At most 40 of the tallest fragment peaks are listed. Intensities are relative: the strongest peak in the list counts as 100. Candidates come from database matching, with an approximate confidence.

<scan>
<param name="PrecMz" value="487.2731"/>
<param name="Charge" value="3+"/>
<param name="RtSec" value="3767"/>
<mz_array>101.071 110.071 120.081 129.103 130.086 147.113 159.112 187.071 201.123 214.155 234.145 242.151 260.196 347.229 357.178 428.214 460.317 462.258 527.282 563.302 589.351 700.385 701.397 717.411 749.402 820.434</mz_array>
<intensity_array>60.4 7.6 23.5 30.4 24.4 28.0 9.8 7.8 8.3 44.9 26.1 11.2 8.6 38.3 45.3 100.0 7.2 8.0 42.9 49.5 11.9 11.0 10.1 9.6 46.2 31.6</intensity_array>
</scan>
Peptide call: [Carbamidomethyl]-ALDAVIASVTDSLK, probability 75%
Neutral mass: 1458.797 Da
Peak identities: {"101.071": "a1", "129.103": "y1-18", "130.086": "y1-17", "147.113": "y1", "187.071": "internal DA", "201.123": "internal VT", "214.155": "a2", "242.151": "b2", "260.196": "y2", "347.229": "y3", "357.178": "b3", "428.214": "b4", "462.258": "y4", "527.282": "b5", "563.302": "y5", "749.402": "y7", "820.434": "y8"}

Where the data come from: Proteins were cut into peptides with trypsin. The instrument was Q Exactive HF, and the fragmentation method was HCD.